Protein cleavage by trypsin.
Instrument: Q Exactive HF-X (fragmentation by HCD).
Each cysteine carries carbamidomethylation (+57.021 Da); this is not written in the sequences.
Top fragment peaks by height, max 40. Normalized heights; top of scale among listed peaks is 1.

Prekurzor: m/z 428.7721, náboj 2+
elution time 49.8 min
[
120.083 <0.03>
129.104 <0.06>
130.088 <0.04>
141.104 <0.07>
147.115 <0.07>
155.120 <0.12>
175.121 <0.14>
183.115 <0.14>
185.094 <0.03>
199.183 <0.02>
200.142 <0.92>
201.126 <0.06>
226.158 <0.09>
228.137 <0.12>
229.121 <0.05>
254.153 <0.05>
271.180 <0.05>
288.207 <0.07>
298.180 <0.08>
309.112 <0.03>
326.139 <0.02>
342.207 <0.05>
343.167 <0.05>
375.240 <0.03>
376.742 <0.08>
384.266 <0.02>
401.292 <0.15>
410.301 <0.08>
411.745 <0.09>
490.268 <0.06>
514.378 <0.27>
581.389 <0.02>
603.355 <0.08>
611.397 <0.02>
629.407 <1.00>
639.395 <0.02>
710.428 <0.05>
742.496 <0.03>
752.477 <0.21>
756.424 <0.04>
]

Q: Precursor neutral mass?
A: It is 855.530 Da, since (m/z − 1.00728) × 2 gives that value.

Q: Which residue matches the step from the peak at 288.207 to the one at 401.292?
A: The spacing comes out at 113.085. That corresponds to leucine or isoleucine (L/I), residue mass 113.084.

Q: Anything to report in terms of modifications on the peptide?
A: No, none to report.

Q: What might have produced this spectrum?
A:
1. NIDILIR (almost certain, 99%)

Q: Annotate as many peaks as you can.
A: y1 at 175.121, y2 at 288.207, y3 at 401.292, y4 at 514.378, y5 at 629.407, y6 at 742.496, b2 at 228.137, b3 at 343.167, y2-NH3 at 271.180, y3-NH3 at 384.266, y5-H2O at 611.397, b3-NH3 at 326.139, a2 at 200.142, int(ID-CO) at 201.126, int(ID) at 229.121, int(IDI) at 342.207